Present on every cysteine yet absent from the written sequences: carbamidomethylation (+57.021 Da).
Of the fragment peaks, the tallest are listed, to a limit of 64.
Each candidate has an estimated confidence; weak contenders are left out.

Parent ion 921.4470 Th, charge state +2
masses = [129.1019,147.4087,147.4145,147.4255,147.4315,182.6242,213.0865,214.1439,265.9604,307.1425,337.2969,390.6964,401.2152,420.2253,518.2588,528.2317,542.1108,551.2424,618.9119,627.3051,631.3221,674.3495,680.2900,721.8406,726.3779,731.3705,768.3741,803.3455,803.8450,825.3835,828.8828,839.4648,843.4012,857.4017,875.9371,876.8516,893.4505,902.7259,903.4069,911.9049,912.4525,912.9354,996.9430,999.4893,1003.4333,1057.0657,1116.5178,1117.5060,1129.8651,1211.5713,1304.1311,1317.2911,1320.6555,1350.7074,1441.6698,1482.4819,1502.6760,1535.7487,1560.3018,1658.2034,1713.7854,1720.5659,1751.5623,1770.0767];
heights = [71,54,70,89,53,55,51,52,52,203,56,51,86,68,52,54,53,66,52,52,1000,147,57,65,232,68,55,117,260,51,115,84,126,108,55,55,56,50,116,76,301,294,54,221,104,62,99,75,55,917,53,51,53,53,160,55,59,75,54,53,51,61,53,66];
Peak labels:
631.3221  y5
1211.5713  b11
912.4525  precursor-H2O++
912.9354  precursor-NH3++
726.3779  b7
999.4893  b9
307.1425  y2
1441.6698  y12
843.4012  y7
828.8828  y14++
857.4017  y15++
1003.4333  y8
1116.5178  y9
401.2152  b4
839.4648  b8
1535.7487  b14
129.1019  y1-H2O
420.2253  y3
768.3741  b14++
825.3835  y7-H2O
1713.7854  y15
213.0865  internal PD
Hits:
- KGQSPLDLCPDPNLCK | 99%
Chemical formula: C77H128N22O26S2 | Precursor mass error: -0.9 ppm | Matched intensity: 61% | Bond coverage: 9 of 15

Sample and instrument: Recorded for this sample: run type: standard. The peptide ions were fragmented by HCD. Sample: chemically synthesised peptides.